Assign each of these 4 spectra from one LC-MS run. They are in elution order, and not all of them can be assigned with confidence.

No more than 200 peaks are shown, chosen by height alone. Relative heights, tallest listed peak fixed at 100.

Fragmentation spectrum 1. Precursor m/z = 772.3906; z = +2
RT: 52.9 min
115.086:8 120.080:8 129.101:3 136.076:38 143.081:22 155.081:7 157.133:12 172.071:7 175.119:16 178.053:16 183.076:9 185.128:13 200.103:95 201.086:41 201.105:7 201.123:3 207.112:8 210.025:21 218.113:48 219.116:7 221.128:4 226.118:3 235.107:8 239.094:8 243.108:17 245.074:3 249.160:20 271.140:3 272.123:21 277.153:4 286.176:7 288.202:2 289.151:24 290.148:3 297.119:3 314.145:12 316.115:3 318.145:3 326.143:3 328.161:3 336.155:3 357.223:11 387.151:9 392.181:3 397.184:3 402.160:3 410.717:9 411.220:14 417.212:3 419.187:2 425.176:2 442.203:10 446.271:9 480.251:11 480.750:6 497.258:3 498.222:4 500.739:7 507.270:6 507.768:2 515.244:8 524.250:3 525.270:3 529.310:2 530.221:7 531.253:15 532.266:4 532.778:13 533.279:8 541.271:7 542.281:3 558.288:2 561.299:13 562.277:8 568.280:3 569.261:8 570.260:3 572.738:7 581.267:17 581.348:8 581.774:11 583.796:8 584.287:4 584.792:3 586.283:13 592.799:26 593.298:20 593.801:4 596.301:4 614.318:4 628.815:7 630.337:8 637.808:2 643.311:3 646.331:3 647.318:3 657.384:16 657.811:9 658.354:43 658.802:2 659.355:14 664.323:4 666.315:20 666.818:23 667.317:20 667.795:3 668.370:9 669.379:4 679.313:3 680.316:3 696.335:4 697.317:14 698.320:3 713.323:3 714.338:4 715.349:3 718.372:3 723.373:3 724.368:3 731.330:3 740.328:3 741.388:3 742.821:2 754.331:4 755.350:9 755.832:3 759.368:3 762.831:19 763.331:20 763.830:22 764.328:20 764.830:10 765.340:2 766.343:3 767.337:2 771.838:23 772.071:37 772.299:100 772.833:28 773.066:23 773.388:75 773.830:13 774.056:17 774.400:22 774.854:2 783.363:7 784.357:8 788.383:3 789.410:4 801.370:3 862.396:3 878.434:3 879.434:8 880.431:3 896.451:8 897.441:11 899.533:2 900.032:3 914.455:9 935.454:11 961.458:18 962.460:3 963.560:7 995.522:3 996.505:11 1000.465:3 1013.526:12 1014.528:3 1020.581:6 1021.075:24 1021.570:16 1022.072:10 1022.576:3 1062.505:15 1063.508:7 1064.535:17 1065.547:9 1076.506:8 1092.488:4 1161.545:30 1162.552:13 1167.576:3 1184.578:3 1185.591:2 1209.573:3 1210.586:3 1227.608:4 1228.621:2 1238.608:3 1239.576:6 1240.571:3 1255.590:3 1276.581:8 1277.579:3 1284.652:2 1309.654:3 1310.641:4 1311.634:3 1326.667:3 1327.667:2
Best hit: ALTDNAQSLVNGAAQA [confident]
Modified residues: none
Elemental formula: C63H106N20O25
Assigned peaks: 157.13: a2; 185.13: b2; 200.10: y2-H2O; 201.09: y2-NH3; 201.11: y2-H2O iso1; 218.11: y2; 219.12: y2 iso1; 243.11: NGA internal; 271.14: y3-H2O; 272.12: y3-NH3; 286.18: b3; 289.15: y3; 314.15: NAQ internal; 328.16: GAAQ internal; 402.16: TDNA internal; 417.21: y5; 498.22: b5-NH3; 515.24: b5; 531.25: y6; 558.29: a6; 569.26: b6-NH3; 570.26: b6-NH3 iso1; 586.28: b6; 696.34: b7-H2O; 697.32: b7-NH3; 698.32: b7-NH3 iso1; 714.34: b7; 783.36: b8-H2O; 801.37: b8; 896.45: b9-H2O; 914.46: b9; 995.52: b10-H2O; 996.51: b10-NH3; 1013.53: b10; 1014.53: b10 iso1; 1184.58: b12; 1185.59: b12 iso1; 1238.61: b13-NH3; 1326.67: b14; 1327.67: b14 iso1

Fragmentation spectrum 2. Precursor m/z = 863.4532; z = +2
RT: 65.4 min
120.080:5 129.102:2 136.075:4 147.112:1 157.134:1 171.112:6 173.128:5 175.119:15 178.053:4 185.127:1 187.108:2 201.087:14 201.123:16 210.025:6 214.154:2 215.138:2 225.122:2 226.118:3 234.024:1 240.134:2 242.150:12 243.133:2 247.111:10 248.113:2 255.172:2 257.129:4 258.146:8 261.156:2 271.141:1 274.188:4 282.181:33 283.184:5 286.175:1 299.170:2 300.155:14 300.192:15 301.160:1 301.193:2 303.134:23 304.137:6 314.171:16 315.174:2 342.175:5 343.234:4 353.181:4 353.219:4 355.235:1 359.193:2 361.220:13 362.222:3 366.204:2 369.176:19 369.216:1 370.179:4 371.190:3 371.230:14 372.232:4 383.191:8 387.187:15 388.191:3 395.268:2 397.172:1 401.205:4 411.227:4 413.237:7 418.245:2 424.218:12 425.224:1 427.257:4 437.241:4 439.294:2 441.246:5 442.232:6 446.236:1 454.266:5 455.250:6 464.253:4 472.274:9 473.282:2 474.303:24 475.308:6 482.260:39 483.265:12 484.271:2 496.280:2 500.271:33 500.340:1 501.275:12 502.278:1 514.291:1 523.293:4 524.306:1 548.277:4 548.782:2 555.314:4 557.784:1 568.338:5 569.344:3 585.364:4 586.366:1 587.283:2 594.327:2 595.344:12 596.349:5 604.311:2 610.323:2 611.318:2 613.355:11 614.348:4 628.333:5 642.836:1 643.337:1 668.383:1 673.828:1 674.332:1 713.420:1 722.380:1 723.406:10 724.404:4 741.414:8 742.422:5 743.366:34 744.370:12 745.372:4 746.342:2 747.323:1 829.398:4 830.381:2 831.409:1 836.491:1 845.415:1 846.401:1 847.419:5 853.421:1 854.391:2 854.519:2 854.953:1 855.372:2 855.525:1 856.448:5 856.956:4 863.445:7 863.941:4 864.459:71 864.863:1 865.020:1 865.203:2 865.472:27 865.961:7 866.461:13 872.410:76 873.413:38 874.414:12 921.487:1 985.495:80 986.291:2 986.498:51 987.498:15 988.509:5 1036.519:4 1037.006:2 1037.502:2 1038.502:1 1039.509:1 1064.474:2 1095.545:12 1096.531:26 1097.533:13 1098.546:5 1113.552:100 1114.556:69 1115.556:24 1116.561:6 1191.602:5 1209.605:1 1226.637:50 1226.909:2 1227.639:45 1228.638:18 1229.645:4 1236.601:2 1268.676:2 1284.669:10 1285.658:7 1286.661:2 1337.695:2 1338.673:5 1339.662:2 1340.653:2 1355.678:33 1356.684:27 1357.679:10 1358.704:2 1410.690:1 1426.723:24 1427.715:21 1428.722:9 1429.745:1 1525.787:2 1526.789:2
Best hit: LSVAEIQLEN[-17.0265]GDISVR [likely]
Assigned peaks: 171.11: VA internal; 173.13: a2; 175.12: y1; 187.11: SV internal; 201.09: AE internal; 201.12: b2; 214.15: IQ-CO internal; 215.14: EI-CO internal; 225.12: EI-H2O internal; 240.13: SVA-H2O internal; 242.15: IQ internal; 243.13: EI internal; 258.15: SVA internal; 274.19: y2; 282.18: b3-H2O; 283.18: b3-H2O iso1; 300.16: VAE internal; 300.19: b3; 301.16: VAE internal iso1; 301.19: b3 iso1; 314.17: AEI internal; 315.17: AEI internal iso1; 343.23: a4; 353.18: EIQ-H2O internal; 353.22: b4-H2O; 355.24: IQL internal; 361.22: y3; 362.22: y3 iso1; 371.19: EIQ internal; 371.23: b4; 372.23: b4 iso1; 387.19: SVAE internal; 388.19: SVAE internal iso1; 397.17: LEN[-17.0265]G internal; 413.24: VAEI internal; 442.23: AEIQ internal; 472.27: a5; 473.28: a5 iso1; 474.30: y4; 475.31: y4 iso1; 482.26: b5-H2O; 483.27: b5-H2O iso1; 484.27: b5-H2O iso2; 500.27: b5; 501.28: b5 iso1; 502.28: b5 iso2; 548.28: y10-H2O^2; 548.78: y10-H2O^2 iso1; 585.36: a6; 586.37: a6 iso1; 595.34: b6-H2O; 596.35: b6-H2O iso1; 613.36: b6; 713.42: a7; 723.41: b7-H2O; 724.40: b7-H2O iso1; 741.41: b7; 742.42: b7 iso1; 743.37: y7; 744.37: y7 iso1; 745.37: y7 iso2; 836.49: b8-H2O; 872.41: y8; 873.41: y8 iso1; 874.41: y8 iso2; 985.50: y9; 986.50: y9 iso1; 987.50: y9 iso2; 988.51: y9 iso3; 1095.55: y10-H2O; 1096.53: y10-NH3; 1097.53: y10-NH3 iso1; 1098.55: y10-NH3 iso2; 1113.55: y10; 1114.56: y10 iso1; 1115.56: y10 iso2; 1116.56: y10 iso3; 1209.61: y11-NH3; 1226.64: y11; 1227.64: y11 iso1; 1228.64: y11 iso2; 1229.65: y11 iso3; 1355.68: y12; 1356.68: y12 iso1; 1357.68: y12 iso2; 1426.72: y13; 1427.72: y13 iso1; 1428.72: y13 iso2; 1525.79: y14; 1526.79: y14 iso1

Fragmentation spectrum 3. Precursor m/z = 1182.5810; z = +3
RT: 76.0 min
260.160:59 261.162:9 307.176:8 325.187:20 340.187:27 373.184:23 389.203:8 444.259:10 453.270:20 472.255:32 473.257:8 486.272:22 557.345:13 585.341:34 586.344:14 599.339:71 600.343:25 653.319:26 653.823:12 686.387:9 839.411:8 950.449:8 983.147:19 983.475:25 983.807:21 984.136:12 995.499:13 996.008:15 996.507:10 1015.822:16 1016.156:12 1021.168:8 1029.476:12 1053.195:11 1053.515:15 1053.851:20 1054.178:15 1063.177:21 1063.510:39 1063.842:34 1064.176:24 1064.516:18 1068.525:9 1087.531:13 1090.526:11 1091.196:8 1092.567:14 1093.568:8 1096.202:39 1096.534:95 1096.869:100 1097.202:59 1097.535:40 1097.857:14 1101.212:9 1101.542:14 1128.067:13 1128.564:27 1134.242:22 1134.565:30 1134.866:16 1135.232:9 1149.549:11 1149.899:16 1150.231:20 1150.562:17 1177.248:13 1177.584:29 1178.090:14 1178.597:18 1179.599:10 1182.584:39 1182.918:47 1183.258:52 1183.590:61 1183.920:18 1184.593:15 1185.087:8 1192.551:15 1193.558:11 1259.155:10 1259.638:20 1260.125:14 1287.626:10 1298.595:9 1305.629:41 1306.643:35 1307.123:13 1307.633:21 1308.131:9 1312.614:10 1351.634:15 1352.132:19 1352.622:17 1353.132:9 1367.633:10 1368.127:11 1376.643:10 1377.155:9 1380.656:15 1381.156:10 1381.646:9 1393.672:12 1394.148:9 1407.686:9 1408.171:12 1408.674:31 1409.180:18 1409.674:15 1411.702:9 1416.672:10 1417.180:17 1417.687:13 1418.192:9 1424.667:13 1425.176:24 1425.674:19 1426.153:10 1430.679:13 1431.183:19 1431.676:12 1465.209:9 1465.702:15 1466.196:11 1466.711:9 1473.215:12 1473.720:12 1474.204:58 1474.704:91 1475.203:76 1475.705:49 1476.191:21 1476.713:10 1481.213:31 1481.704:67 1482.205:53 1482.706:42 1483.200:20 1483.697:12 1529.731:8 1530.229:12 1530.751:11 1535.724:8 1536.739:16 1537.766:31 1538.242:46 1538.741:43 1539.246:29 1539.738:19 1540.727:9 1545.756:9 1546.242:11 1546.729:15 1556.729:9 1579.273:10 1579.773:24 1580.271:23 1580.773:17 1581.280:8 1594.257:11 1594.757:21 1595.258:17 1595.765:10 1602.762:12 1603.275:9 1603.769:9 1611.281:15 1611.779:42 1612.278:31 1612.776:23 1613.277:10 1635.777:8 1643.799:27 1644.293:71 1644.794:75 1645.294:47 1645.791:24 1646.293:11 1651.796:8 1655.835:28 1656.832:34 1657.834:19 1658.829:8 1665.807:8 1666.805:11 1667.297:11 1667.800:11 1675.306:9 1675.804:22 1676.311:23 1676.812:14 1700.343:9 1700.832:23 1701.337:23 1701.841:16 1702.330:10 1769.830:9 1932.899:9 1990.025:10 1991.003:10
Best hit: VPQFITTFAQYDRPLPDQHVYGSGNDPLEIQ [confident]
Modified residues: none
Elemental formula: C161H237N41O50
Assigned peaks: 260.16: y2; 261.16: y2 iso1; 307.18: b3-H2O; 325.19: b3; 340.19: PLE internal; 373.18: PQF internal; 389.20: y3; 444.26: a4; 453.27: PLEI internal; 472.26: b4; 473.26: b4 iso1; 486.27: PQFI internal; 557.35: a5; 585.34: b5; 586.34: b5 iso1; 599.34: y5; 600.34: y5 iso1; 686.39: b6; 995.50: b17^2; 996.01: b17^2 iso1; 996.51: b17^2 iso2; 1029.48: y10; 1128.07: b19^2; 1128.56: b19^2 iso1; 1182.58: precursor^3; 1182.92: precursor^3 iso1; 1183.26: precursor^3 iso2; 1183.59: precursor^3 iso3; 1192.55: y11; 1193.56: y11 iso1; 1287.63: b22^2; 1393.67: b12-H2O; 1407.69: b25-H2O^2; 1411.70: b12; 1416.67: b25^2; 1417.18: b25^2 iso1; 1417.69: b25^2 iso2; 1418.19: b25^2 iso3; 1430.68: y25^2; 1431.18: y25^2 iso1; 1431.68: y25^2 iso2; 1465.21: b26-H2O^2; 1465.70: b26-H2O^2 iso1; 1466.20: b26-H2O^2 iso2; 1474.20: b26^2; 1474.70: b26^2 iso1; 1475.20: b26^2 iso2; 1475.71: b26^2 iso3; 1481.21: y26^2; 1481.70: y26^2 iso1; 1482.21: y26^2 iso2; 1482.71: y26^2 iso3; 1537.77: y27^2; 1556.73: y14; 1579.27: b28^2; 1579.77: b28^2 iso1; 1580.27: b28^2 iso2; 1580.77: b28^2 iso3; 1602.76: y28-NH3^2; 1603.28: y28-NH3^2 iso1; 1603.77: y28-NH3^2 iso2; 1611.28: y28^2; 1611.78: y28^2 iso1; 1612.28: y28^2 iso2; 1612.78: y28^2 iso3; 1643.80: b29^2; 1644.29: b29^2 iso1; 1644.79: b29^2 iso2; 1645.29: b29^2 iso3; 1666.81: y29-NH3^2; 1667.30: y29-NH3^2 iso1; 1667.80: y29-NH3^2 iso2; 1675.31: y29^2; 1675.80: y29^2 iso1; 1676.31: y29^2 iso2; 1676.81: y29^2 iso3; 1700.34: b30^2; 1700.83: b30^2 iso1; 1701.34: b30^2 iso2; 1701.84: b30^2 iso3; 1990.03: b17

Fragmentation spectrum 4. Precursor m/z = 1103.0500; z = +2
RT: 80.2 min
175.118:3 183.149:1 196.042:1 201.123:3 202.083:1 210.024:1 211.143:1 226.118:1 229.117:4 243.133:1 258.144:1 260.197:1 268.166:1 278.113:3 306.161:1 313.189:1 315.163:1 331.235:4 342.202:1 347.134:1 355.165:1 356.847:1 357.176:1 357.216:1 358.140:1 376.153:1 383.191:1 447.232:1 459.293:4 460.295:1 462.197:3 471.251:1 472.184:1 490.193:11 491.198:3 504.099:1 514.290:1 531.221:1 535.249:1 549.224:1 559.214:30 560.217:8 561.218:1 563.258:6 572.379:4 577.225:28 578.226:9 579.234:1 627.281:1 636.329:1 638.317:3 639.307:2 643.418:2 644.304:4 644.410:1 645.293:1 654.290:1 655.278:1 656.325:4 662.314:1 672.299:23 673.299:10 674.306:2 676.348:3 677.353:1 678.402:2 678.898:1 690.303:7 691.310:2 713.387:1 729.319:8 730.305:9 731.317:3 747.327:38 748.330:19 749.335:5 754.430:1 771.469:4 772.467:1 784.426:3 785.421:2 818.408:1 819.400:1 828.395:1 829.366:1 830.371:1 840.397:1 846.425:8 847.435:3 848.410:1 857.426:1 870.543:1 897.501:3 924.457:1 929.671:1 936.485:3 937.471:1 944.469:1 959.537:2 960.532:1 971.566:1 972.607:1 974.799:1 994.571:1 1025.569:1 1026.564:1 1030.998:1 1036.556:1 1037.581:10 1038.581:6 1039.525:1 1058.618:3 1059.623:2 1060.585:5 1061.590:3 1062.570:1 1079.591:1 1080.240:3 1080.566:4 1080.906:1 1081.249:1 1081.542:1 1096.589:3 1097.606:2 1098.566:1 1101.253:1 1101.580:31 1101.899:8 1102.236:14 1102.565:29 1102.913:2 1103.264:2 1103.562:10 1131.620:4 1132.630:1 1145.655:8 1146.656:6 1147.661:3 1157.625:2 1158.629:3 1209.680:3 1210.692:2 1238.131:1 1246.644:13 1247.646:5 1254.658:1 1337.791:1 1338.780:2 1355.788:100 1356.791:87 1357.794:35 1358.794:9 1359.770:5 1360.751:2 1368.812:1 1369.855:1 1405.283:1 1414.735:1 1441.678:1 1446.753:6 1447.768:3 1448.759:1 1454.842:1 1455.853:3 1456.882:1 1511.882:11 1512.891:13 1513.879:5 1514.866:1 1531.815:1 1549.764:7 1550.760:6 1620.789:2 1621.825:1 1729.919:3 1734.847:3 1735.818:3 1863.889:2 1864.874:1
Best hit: EVIENACSIDATIVAIQEMR [probable]
Modified residues: none
Elemental formula: C92H157N25O33S2
Assigned peaks: 175.12: y1; 201.12: a2; 229.12: b2; 306.16: y2; 342.20: b3; 471.25: b4; 563.26: y4; 638.32: b6-H2O; 639.31: b6-NH3; 656.33: b6; 676.35: y5; 677.35: y5 iso1; 959.54: y8; 960.53: y8 iso1; 1060.59: y9; 1061.59: y9 iso1; 1131.62: y10; 1132.63: y10 iso1; 1246.64: y11; 1247.65: y11 iso1; 1441.68: b14-NH3; 1446.75: y13; 1447.77: y13 iso1; 1448.76: y13 iso2; 1549.76: y14; 1550.76: y14 iso1; 1620.79: y15; 1734.85: y16; 1863.89: y17

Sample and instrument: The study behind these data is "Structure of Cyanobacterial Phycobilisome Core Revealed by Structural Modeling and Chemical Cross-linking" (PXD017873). organism=Synechocystis sp. PCC 6803 substr. GT-S. Experimental condition: treatment: BS3 chemical cross-linking. Proteins were digested with trypsin. MS/MS acquired on Q Exactive HF.